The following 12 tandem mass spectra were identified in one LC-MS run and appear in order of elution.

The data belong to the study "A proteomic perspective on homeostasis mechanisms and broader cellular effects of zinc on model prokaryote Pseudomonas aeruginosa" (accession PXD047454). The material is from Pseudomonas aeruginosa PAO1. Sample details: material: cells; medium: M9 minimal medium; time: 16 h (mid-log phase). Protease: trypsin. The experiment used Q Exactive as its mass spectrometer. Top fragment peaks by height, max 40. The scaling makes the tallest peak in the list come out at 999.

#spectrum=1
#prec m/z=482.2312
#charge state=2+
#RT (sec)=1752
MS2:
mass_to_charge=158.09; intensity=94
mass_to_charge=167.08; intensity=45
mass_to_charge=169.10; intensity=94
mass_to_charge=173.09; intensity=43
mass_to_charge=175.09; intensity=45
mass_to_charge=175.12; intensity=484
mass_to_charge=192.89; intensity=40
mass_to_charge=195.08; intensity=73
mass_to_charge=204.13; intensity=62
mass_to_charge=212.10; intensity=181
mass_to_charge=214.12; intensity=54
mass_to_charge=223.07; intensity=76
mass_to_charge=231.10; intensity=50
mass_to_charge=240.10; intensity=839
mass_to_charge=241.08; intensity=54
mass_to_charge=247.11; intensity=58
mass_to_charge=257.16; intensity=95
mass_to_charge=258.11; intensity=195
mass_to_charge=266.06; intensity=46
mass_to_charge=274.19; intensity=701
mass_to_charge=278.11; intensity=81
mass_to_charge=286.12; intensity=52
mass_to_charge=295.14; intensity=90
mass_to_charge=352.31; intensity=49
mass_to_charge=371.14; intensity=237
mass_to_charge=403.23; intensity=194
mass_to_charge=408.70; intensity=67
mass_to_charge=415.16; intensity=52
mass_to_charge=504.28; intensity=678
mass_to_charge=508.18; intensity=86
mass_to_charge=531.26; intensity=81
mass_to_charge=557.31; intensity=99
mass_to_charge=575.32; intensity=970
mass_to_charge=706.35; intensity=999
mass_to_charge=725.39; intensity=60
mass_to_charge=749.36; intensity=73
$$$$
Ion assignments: 706.35 = y6, 575.32 = y5, 240.10 = b2-H2O, 274.19 = y2, 504.28 = y4, 175.12 = y1, 371.14 = b3-H2O, 258.11 = b2, 403.23 = y3, 557.31 = y5-H2O, 257.16 = y2-NH3, 158.09 = y1-NH3, 408.70 = y7-H2O 2+, 241.08 = b2-NH3, 231.10 = int TE, 173.09 = int AT
Best match: EQMATEVR, secure, 99%
PTMs: none; Formula: C38H66N12O15S; Intensity explained: 81%

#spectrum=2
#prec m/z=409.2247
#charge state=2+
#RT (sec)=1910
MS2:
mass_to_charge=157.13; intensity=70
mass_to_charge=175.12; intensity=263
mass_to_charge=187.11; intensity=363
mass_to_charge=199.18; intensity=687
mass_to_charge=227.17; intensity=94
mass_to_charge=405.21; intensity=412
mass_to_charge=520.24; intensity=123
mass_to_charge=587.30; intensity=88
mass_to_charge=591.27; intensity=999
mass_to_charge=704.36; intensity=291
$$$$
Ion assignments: 591.27 = y5, 199.18 = a2, 405.21 = y3, 704.36 = y6, 175.12 = y1, 520.24 = y4, 227.17 = b2
Best match: LLADTER, secure, 99%
PTMs: none; Formula: C34H60N10O13; Intensity explained: 85%

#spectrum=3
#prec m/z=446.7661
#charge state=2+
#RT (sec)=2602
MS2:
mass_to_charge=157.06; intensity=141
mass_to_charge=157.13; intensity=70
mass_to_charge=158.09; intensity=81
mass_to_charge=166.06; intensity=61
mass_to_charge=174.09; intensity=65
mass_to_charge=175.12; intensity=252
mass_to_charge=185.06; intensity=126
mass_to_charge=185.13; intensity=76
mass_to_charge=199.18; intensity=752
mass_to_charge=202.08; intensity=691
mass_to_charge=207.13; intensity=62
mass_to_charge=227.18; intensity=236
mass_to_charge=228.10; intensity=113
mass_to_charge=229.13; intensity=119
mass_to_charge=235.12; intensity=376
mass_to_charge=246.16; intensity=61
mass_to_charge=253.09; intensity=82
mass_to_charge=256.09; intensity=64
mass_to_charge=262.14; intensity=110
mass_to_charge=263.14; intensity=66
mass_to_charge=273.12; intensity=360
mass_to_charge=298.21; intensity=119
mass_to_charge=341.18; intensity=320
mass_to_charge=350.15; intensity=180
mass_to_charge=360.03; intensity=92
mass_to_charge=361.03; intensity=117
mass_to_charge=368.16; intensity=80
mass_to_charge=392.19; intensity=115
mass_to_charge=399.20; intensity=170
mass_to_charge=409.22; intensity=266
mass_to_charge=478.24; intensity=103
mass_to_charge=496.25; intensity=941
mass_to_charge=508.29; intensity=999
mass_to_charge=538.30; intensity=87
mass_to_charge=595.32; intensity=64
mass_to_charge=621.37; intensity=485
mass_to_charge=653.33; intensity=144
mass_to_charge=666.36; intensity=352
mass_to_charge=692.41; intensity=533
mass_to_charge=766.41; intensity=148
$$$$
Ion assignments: 496.25 = y4, 199.18 = a2, 666.36 = y6, 227.18 = b2, 350.15 = int PHD, 399.20 = y3, 298.21 = b3, 262.14 = y2, 478.24 = y4-H2O, 595.32 = y5
Best match: LIAVPHDK, secure, 98%
PTMs: none; Formula: C41H69N11O11; Intensity explained: 33%
Looks chimeric with: SNAIVYAR (2+), giving 175.12 = y1, 202.08 = b2, 246.16 = y2, 273.12 = b3, 409.22 = y3, 508.29 = y4, 621.37 = y5, 692.41 = y6

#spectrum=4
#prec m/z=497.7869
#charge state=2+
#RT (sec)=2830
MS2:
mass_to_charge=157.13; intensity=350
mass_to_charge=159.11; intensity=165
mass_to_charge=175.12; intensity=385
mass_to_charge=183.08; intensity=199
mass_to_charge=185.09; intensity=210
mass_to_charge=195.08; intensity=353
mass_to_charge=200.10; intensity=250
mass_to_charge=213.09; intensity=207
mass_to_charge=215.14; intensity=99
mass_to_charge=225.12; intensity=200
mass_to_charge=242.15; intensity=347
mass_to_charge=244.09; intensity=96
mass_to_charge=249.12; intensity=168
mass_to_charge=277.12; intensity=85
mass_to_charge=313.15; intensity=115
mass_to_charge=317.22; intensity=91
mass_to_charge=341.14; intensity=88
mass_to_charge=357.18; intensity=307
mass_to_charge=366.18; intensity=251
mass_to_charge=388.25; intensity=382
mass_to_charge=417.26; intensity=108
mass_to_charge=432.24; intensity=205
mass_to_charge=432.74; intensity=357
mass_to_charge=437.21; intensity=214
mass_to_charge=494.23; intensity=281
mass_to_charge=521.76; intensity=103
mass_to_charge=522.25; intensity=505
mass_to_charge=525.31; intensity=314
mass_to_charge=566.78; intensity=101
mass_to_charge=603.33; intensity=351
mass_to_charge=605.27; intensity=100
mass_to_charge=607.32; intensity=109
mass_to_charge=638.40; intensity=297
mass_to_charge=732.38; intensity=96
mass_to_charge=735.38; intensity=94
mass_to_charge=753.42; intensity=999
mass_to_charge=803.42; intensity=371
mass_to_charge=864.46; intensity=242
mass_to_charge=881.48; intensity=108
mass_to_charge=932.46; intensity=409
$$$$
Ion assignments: 753.42 = y7, 388.25 = y4, 242.15 = b2, 525.31 = y5, 357.18 = b3, 638.40 = y6, 494.23 = int QDLH, 366.18 = int DLH, 864.46 = y8-NH3, 437.21 = int DLHA, 432.24 = y8-H2O 2+, 225.12 = b2-NH3, 607.32 = b5, 881.48 = y8, 244.09 = int QD, 735.38 = b7, 317.22 = y3
Best match: LQDLHAGIK, secure, 99%
PTMs: none; Formula: C44H75N13O13; Intensity explained: 47%
Looks chimeric with: ETGAAQEAEWNKR (3+), giving 175.12 = y1, 417.26 = y3, 603.33 = y4, 732.38 = y5, 803.42 = y6, 932.46 = y7

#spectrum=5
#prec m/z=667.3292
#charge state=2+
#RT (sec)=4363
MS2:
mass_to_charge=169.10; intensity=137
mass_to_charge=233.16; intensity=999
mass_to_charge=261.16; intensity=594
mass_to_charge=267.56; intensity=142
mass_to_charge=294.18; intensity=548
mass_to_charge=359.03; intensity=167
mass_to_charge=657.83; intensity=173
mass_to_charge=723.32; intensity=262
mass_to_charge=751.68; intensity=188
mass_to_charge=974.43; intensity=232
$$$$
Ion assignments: 233.16 = a2, 261.16 = b2, 294.18 = y2, 723.32 = y7, 974.43 = y9
Best match: FIVNHGGDAEFK, probable, 90%
PTMs: none; Formula: C61H88N16O18; Intensity explained: 77%

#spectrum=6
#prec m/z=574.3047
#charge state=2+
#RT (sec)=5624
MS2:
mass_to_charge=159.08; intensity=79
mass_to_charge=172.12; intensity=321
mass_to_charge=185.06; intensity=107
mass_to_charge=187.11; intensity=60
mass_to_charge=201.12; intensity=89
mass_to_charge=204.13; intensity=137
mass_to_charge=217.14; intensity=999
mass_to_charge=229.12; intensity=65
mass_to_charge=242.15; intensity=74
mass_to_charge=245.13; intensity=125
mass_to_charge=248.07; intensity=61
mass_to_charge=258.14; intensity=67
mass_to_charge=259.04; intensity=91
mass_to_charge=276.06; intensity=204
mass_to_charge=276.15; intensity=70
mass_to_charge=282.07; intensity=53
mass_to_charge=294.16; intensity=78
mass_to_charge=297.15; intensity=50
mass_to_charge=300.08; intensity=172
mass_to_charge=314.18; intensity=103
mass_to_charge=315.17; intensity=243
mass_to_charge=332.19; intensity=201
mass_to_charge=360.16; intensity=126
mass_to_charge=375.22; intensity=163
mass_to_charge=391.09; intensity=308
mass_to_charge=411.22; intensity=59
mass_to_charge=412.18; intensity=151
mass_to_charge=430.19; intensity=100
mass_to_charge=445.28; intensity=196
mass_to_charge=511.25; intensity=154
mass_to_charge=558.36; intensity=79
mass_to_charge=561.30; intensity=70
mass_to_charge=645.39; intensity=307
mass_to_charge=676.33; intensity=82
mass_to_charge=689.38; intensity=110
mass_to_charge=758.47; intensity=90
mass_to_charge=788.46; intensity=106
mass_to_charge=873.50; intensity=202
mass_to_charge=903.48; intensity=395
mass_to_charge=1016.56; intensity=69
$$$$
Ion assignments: 217.14 = a2, 903.48 = y8, 315.17 = int VNT, 375.22 = y3, 360.16 = b3, 245.13 = b2, 689.38 = y6, 430.19 = int DVNT, 276.15 = y2, 1016.56 = y9, 258.14 = y2-H2O, 297.15 = int VNT-H2O
Best match: MIDVNTVVEK, secure, 99%
PTMs: none; Formula: C49H86N12O17S; Intensity explained: 40%
Looks chimeric with: DC(cam)DLSIIQGK (2+), giving 204.13 = y2, 276.06 = b2, 332.19 = y3, 391.09 = b3, 445.28 = y4, 558.36 = y5, 645.39 = y6, 758.47 = y7, 873.50 = y8

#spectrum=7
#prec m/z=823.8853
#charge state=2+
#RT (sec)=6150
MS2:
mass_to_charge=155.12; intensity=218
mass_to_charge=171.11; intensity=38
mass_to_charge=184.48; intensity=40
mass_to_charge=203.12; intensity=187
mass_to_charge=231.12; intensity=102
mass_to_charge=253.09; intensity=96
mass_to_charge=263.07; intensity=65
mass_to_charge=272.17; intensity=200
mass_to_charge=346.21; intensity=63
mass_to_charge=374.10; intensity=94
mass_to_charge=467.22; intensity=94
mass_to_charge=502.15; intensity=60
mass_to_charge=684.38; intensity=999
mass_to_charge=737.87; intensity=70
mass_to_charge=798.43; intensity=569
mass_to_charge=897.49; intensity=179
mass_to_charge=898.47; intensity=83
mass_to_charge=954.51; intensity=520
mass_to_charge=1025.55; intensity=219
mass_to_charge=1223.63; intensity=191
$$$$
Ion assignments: 684.38 = y6, 798.43 = y7, 954.51 = y9, 1025.55 = y10, 272.17 = y2, 203.12 = a2, 897.49 = y8, 231.12 = b2, 263.07 = int DM(ox)
Best match: VMEDM(ox)AGVNPPAFPR, probable, 95%
PTMs: oxidation on M5; Formula: C71H111N19O22S2; Intensity explained: 74%

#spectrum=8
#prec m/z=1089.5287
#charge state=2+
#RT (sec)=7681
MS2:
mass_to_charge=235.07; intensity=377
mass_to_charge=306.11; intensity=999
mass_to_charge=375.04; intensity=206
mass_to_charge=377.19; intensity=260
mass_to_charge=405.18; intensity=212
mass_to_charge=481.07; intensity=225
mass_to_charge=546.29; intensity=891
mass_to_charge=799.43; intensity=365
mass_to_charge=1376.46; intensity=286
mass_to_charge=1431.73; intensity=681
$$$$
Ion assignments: 306.11 = b3, 546.29 = y5, 1431.73 = y14, 235.07 = b2, 799.43 = y8, 377.19 = a4, 405.18 = b4
Best match: SM(ox)AVAGVDPAIMGYGPVPSTNK, probable, 90%
PTMs: oxidation on M2; Formula: C94H152N24O31S2; Intensity explained: 84%

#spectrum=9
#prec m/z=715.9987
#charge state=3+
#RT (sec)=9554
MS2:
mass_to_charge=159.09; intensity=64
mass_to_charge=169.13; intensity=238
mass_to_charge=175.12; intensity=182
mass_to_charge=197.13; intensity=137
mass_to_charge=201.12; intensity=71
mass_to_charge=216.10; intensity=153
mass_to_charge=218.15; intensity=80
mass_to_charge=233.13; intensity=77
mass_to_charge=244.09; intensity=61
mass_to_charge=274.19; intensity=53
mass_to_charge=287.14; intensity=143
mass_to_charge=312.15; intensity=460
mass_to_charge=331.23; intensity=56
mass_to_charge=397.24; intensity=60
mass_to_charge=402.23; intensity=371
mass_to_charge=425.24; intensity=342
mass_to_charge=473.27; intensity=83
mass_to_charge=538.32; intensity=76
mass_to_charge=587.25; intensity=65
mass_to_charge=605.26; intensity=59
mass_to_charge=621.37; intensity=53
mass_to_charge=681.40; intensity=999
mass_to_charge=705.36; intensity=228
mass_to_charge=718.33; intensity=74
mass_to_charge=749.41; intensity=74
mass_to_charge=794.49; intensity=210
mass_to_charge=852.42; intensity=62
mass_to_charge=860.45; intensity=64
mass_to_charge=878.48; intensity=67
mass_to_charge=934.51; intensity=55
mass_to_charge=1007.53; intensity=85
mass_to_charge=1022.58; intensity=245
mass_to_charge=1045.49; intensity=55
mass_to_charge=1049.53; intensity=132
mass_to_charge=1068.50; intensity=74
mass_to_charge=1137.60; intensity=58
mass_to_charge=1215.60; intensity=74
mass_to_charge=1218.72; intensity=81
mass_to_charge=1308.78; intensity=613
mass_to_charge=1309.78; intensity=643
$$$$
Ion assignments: 312.15 = b3-CH4SO, 705.36 = y7, 197.13 = b2-CH4SO, 218.15 = y2, 233.13 = a2, 1068.50 = y10, 201.12 = y2-NH3, 587.25 = b6-H2O, 852.42 = y8, 605.26 = b6, 331.23 = y3
Best match: LM(ox)DGATLLSC(cam)SEFGDAMIAK, probable, 90%
PTMs: oxidation on M2 and carbamidomethylation on C10; Formula: C90H148N22O32S3; Intensity explained: 20%

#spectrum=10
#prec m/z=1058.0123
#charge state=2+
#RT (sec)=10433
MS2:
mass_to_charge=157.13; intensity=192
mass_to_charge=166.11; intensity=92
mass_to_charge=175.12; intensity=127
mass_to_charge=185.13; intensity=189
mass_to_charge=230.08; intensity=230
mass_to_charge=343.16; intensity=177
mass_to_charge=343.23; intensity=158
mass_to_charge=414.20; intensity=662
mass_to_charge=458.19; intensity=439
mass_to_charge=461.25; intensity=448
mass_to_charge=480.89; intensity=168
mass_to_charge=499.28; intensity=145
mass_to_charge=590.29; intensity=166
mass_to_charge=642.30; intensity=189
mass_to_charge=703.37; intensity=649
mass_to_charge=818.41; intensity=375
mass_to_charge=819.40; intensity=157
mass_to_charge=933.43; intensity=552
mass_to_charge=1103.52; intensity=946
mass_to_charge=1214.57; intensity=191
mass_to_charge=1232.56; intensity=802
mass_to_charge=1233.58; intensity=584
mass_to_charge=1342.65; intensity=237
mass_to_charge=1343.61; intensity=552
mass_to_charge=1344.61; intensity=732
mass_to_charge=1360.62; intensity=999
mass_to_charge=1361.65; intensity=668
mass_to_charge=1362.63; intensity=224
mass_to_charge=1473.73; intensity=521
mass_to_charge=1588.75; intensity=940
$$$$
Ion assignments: 1360.62 = y13, 1103.52 = y11, 1588.75 = y15, 1232.56 = y12, 1344.61 = y13-NH3 isotope, 414.20 = b4, 703.37 = y7, 933.43 = y9, 1343.61 = y13-NH3, 1473.73 = y14, 461.25 = y5, 458.19 = int NDLD, 818.41 = y8, 230.08 = int ND, 157.13 = a2, 1214.57 = y12-H2O, 642.30 = b6, 185.13 = b2, 343.16 = int LND, 590.29 = y6, 175.12 = y1
Best match: ALNDLDIQEGLDDLEGSAAR, secure, 99%
PTMs: none; Formula: C87H143N25O36; Intensity explained: 81%

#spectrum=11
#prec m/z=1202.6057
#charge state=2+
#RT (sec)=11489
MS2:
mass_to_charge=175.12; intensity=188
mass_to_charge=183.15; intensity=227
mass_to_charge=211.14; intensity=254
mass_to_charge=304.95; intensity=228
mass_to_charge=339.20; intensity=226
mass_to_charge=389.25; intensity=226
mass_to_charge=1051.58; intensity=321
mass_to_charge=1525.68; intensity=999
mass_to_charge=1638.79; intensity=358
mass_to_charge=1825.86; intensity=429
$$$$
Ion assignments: 1525.68 = y12, 1638.79 = y13, 1051.58 = y8, 211.14 = b2, 183.15 = a2, 389.25 = y3, 339.20 = int PIQ, 175.12 = y1
Best match: LPIQQWLDEDDKLYEETLR, probable, 90%
PTMs: none; Formula: C108H166N26O36; Intensity explained: 81%

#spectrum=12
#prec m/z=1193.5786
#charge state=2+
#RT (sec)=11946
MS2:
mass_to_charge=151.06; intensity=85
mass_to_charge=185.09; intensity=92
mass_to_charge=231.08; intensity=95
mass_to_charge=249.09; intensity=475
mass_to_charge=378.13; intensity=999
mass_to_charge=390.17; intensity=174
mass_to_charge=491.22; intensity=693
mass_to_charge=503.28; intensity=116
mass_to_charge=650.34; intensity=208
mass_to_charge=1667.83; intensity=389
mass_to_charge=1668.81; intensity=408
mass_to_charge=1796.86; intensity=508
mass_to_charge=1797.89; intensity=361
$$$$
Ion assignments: 378.13 = b3, 491.22 = b4, 1796.86 = y15, 249.09 = b2, 1667.83 = y14, 650.34 = y5, 390.17 = int M(ox)EL, 503.28 = y4, 231.08 = b2-H2O, 185.09 = b2-CH4SO
Best match: TM(ox)ELVEGFEEQTVQVFENLK, probable, 90%
PTMs: oxidation on M2; Formula: C105H164N24O37S; Intensity explained: 81%